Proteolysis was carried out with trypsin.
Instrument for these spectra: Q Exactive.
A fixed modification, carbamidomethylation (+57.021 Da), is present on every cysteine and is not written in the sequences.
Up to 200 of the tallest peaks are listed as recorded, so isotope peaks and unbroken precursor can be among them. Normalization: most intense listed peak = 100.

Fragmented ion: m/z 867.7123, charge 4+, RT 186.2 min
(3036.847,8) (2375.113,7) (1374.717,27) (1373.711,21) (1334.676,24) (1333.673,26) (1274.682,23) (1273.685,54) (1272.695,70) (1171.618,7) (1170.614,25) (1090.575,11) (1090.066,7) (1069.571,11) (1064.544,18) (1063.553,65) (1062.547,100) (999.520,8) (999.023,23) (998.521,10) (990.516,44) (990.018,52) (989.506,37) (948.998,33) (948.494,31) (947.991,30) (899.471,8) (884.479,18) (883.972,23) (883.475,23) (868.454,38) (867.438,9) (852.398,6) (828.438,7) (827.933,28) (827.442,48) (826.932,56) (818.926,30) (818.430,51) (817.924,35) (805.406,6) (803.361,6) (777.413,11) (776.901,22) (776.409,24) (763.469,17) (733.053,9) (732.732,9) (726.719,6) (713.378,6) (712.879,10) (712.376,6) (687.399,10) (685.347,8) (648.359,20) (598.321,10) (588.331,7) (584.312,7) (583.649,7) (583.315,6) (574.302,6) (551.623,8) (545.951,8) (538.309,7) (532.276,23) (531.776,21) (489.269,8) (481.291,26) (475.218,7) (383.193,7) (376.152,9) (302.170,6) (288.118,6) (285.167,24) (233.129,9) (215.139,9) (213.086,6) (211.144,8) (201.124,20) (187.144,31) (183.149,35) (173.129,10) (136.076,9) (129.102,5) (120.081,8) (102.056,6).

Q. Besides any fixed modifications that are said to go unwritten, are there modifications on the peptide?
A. Modifications to report: none.

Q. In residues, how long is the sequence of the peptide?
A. Peptide length = 32 residues.

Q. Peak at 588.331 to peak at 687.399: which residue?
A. Peak-to-peak difference 99.068; matches valine (V), residue mass 99.068.

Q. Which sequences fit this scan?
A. RQPVGPKPGFMVEGATLETVTPIPYDVVNDLK
Conf.: high, 99%

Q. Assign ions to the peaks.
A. y(4) at 489.269 | y(5) +V at 588.331 | y(6) +V at 687.399 | y(9) +PYD at 1062.547 | y(9) 2+ at 531.776 | y(11) +PI at 1272.695 | y(12) +T at 1373.711 | b(2) +RQ at 285.167 | b(4) +PV at 481.291 | b(5) +G at 538.309 | b(7) +PK at 763.469 | b(11) 2+ at 598.321 | b(13) 2+ +VE at 712.376 | b(15) 2+ +GA at 776.409 | b(16) 2+ +T at 826.932 | b(16) 3+ at 551.623 | b(17) 2+ +L at 883.475 | b(18) 2+ +E at 947.991 | b(19) 2+ +T at 998.521 | b(21) 3+ +VT at 732.732 | y(1)-H2O at 129.102 | y(16)-H2O 2+ at 899.471 | b(16)-H2O 2+ at 817.924 | b(16)-NH3 2+ at 818.430 | b(19)-H2O 2+ at 989.506 | b(19)-NH3 2+ at 990.018 | b(21)-NH3 2+ at 1090.066 | int. TV-CO at 173.129 | int. PI-CO at 183.149 | int. TL-CO at 187.144 | int. TV at 201.124 | int. PI at 211.144 | int. TL at 215.139 | int. TVT at 302.170 | int. PYD at 376.152 | int. PYDV at 475.218 | imm. E at 102.056 | imm. F at 120.081 | imm. Y at 136.076 | y(9) 2+ isotope at 532.276 | b(13) 2+ isotope at 712.879 | b(13) 2+ 2nd isotope at 713.378 | b(16)-NH3 2+ isotope at 818.926 | b(17) 2+ isotope at 883.972 | b(17) 2+ 2nd isotope at 884.479 | b(18) 2+ isotope at 948.494 | b(18) 2+ 2nd isotope at 948.998 | b(19)-NH3 2+ isotope at 990.516 | b(19) 2+ isotope at 999.023 | b(19) 2+ 2nd isotope at 999.520 | y(9) isotope at 1063.553 | b(21)-NH3 2+ isotope at 1090.575 | y(12) isotope at 1374.717